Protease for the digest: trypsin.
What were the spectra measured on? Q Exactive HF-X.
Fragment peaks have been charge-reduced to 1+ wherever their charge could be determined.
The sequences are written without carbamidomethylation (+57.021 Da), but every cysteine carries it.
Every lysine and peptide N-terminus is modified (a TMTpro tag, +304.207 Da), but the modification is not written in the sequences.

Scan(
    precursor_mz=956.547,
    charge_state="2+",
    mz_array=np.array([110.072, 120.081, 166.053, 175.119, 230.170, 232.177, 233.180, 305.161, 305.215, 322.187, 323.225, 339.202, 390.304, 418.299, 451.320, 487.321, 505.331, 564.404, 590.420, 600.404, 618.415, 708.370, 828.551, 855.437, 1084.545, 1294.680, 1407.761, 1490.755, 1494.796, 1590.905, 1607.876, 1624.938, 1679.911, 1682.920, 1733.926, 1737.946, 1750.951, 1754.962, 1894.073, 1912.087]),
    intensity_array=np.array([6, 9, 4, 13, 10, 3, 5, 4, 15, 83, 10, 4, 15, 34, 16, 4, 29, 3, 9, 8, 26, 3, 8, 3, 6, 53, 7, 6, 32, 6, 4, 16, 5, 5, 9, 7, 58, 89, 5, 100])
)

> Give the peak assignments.
1912.087 -> prec, 322.187 -> y(2), 1294.680 -> y(11), 418.299 -> b(1), 1494.796 -> y(13), 505.331 -> b(2), 618.415 -> b(3), 305.215 -> cleaved tag, 390.304 -> a(1), 175.119 -> y(1), 120.081 -> immonium F, 590.420 -> a(3), 600.404 -> b(3)-H2O, 828.551 -> b(5), 1407.761 -> y(12), 1590.905 -> b(12), 1084.545 -> y(9), 305.161 -> y(2)-NH3, 339.202 -> int PIQ, 487.321 -> b(2)-H2O, 855.437 -> y(7), 708.370 -> y(6)

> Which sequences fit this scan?
1) ISLPIQTFSAIN[Deamidated]FR | 99%

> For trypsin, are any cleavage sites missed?
Missed cleavages: none.

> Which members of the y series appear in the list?
y1, y2, y6, y7, y9, y11, y12 and y13.

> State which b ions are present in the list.
b1, b2, b3, b5 and b12.